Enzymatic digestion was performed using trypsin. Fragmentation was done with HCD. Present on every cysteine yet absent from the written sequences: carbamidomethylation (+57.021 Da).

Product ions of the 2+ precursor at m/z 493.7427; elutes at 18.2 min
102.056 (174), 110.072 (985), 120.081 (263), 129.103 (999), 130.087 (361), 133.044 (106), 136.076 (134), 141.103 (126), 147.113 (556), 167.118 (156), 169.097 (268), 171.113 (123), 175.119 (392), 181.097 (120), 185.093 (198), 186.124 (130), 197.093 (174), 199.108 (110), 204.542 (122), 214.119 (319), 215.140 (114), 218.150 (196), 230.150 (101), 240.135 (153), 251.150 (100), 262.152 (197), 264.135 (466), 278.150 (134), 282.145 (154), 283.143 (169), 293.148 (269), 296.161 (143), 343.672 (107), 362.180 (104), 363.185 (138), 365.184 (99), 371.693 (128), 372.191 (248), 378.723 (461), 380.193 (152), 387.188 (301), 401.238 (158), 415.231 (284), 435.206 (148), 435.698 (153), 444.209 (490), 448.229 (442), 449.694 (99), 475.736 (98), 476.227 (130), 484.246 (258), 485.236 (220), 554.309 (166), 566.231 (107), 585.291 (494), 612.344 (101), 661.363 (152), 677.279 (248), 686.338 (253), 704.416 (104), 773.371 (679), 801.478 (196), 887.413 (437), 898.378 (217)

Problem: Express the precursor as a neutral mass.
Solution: 985.471 Da; that is (m/z − 1.00728) times 2.

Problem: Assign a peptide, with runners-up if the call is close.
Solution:
  VNSTHWSR [confident]

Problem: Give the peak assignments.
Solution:
y1 175.119
y2 262.152
y3 448.229
y4 585.291
y4++ 293.148
y5 686.338
y5++ 343.672
y6 773.371
y6++ 387.188
y7 887.413
y7++ 444.209
b2 214.119
y7-H2O++ 435.206
y7-NH3++ 435.698
b2-NH3 197.093
b3-H2O 283.143
a2 186.124
p-NH3++ 485.236
H immonium 110.072